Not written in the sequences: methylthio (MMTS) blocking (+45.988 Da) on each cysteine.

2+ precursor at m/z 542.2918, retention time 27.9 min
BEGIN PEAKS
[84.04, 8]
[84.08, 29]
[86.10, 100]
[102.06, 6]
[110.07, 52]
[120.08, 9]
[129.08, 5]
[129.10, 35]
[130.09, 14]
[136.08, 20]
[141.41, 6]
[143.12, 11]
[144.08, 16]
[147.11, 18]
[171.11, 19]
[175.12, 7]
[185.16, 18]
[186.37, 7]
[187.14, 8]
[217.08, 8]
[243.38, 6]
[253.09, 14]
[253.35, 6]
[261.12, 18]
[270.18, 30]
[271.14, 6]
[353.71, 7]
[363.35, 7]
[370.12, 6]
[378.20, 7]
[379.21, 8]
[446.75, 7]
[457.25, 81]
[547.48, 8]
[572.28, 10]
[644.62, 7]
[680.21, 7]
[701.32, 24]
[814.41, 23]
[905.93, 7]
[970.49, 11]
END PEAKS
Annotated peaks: 175.12 y1 +R; 457.25 y4 +PAN; 572.28 y5 +D; 701.32 y6 +E; 814.41 y7 +I; 970.49 y9 +GV; 171.11 b2 +LG; 270.18 b3 +V; 143.12 a2; 84.04 immonium E-H2O; 86.10 immonium L/I; 102.06 immonium E
Assignment: LGVIEDPANR
Match confidence: 99%
Modifications: none; Intensity explained: 47%; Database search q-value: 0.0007; Observed mass: 1082.569 Da; Stretches of unproven order: P7-N9

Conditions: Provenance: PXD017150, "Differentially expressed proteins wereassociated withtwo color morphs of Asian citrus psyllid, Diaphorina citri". The sample was sourced from Diaphorina citri. Peptides were generated by digestion with trypsin. Mass spectrometer: Q Exactive.